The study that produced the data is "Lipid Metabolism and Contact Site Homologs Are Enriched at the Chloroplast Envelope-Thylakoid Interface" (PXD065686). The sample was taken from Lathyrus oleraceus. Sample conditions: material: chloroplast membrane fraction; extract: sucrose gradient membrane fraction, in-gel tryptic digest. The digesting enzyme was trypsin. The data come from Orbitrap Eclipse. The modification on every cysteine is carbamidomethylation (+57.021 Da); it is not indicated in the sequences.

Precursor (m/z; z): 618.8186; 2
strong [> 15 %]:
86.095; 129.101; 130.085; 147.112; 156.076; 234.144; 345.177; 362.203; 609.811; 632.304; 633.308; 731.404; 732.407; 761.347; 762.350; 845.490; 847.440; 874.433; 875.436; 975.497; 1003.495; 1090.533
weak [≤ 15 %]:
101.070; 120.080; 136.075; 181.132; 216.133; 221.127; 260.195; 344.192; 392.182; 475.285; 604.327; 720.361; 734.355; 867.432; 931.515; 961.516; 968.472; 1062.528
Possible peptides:
- [Gln->pyro-Glu]-QVIM[Oxidation]QYIQSK	90%
Modifications: cyclisation to pyroglutamate on the N-terminus and oxidation on M4
Molecular formula: C55H89N13O17S
Calculated monoisotopic mass: 1235.6220 Da
Intensity explained: 63%
Bonds covered: 4 of 9
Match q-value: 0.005
Protein: SP-RING-type domain-containing protein (KIW84_056753, A0A9D5AMZ6)
Protein's organism: Pisum sativum
Stretches of unproven order: Q1-Y6
Fragment assignments: 762.350 (b6+), 875.436 (b7+), 234.144 (y2+), 1003.495 (b8+), 129.101 (y1-H2O+), 609.811 (parent-H2O++), 147.112 (y1+), 86.095 (immonium L/I), 345.177 (y3-NH3+), 975.497 (a8+), 130.085 (y1-NH3+), 847.440 (a7+), 1090.533 (b9+), 362.203 (y3+), 344.192 (y3-H2O+), 216.133 (y2-H2O+), 136.075 (immonium Y), 1062.528 (a9+), 101.070 (immonium Q), 734.355 (a6+), 475.285 (y4+)